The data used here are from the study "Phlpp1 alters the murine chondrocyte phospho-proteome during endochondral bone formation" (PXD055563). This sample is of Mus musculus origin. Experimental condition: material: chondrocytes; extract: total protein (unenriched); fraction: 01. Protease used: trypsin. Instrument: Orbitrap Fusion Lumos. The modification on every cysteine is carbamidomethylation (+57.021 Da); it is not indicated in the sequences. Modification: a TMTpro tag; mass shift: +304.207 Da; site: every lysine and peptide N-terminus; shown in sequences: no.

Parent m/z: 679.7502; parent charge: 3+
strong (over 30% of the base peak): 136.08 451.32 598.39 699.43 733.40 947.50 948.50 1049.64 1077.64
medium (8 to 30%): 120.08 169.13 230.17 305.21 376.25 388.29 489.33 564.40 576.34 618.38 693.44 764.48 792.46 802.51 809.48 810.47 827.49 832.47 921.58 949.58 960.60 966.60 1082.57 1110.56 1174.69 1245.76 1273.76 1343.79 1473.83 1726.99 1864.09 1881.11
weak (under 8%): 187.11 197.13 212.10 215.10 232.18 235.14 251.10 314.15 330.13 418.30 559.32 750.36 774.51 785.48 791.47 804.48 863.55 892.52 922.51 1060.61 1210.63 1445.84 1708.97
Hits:
* RDLLFQPVAELK	0.99
Modifications: only the fixed ones | Elemental formula: C82[13C]14H159N19[15N]4O24 | Monoisotopic mass: 2036.2279 Da | Backbone bonds with an ion: 9 of 11 | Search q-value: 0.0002 | Observed mass: 2036.229 Da | Order taken from the database: R1-D2
Annotation:
451.32 → y1
564.40 → y2
693.44 → y3
764.48 → y4
863.55 → y5
960.60 → y6
576.34 → b2
802.51 → b4
949.58 → b5
1077.64 → b6
1174.69 → b7
1273.76 → b8
1473.83 → b10
559.32 → b2-NH3
785.48 → b4-NH3
1060.61 → b6-NH3
774.51 → a4
921.58 → a5
1049.64 → a6
1245.76 → a8
1445.84 → a10
120.08 → immonium F
305.21 → tag ion
Further peaks fit a co-eluting peptide: ALEDVDYVQTFK (3+), giving b2 489.33, y2 598.39, b3 618.38, y3 699.43, b4 733.40, y4 827.49, b5 832.47, b6 947.50, b7 1110.56